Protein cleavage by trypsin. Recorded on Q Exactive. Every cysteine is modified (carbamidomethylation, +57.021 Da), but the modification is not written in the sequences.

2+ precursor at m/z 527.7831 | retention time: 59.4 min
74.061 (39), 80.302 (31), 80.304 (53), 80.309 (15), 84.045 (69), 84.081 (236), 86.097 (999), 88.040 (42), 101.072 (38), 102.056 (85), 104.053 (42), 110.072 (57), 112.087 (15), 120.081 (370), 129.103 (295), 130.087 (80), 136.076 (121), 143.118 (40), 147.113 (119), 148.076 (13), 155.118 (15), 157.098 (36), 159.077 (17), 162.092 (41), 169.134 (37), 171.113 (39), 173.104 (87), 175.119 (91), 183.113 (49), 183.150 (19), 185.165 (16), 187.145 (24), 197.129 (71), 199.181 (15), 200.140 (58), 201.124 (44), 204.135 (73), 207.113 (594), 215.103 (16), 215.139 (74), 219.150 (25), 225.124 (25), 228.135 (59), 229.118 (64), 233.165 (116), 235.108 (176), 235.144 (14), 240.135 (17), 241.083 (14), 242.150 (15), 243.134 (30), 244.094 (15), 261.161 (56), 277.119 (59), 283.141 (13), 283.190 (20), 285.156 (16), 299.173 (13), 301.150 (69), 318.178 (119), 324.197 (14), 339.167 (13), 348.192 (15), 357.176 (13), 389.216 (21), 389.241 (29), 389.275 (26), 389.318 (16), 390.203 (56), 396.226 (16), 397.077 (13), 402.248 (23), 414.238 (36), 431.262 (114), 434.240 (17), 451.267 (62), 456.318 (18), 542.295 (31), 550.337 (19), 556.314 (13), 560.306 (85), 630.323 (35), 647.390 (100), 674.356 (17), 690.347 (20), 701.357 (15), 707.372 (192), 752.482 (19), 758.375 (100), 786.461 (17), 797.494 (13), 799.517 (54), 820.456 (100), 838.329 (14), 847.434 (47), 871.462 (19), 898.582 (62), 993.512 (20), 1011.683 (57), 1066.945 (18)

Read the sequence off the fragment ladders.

From precursor m/z 527.7831 and charge 2+, the neutral mass comes to 1053.552 Da.

y series from the C-terminal end, starting value H2O + H+ (19.018):
y1 147.113: +128.095 = K
y2 204.135: +57.022 = G
y3 318.178: +114.043 = N
y4 431.262: +113.084 = L/I
y5 560.306: +129.044 = E
y6 707.372: +147.066 = F
y7 820.456: +113.084 = L/I
Last y ion to MH+: 234.10 = possibly A + Y, or F + S, or H + P

b series, read from the N-terminus, beginning at a proton (1.007):
b2 235.108: +234.101 = possibly A + Y, or F + S, or H + P
b3 348.192: +113.084 = L/I

Together the steps give [234.101 Da]LFELNGK, with each open stretch written as its mass. L stands for leucine or isoleucine, which have the same mass.

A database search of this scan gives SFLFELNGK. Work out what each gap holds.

234.101 Da is SF, whose residues add up to 234.100.
The whole peptide comes to 1053.549 Da, against 1053.552 measured.

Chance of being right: 0.99
Peak labels: {"84.05": "immonium E-H2O", "84.08": "immonium K-NH3", "86.10": "immonium L/I", "102.06": "immonium E", "120.08": "immonium F", "129.10": "y1-H2O", "130.09": "y1-NH3", "147.11": "y1", "200.14": "int. LN-CO", "204.14": "y2", "207.11": "a2", "215.14": "int. EL-CO", "225.12": "int. EL-H2O", "228.14": "int. LN", "233.17": "int. FL-CO", "235.11": "b2", "243.13": "int. EL", "261.16": "int. FL", "277.12": "int. FE", "285.16": "int. LNG", "301.15": "y3-NH3", "318.18": "y3", "339.17": "int. ELN-H2O", "348.19": "b3", "357.18": "int. ELN", "390.20": "int. LFE", "414.24": "y4-NH3", "431.26": "y4", "542.30": "y5-H2O", "560.31": "y5", "690.35": "y6-NH3", "707.37": "y6", "820.46": "y7"}
Probably mixed in: RVFITDDEKELLPVYLR, 4+, precursor 527.30. Ions: y1 175.12, y3 451.27, y4 550.34, y5 647.39, b7 847.43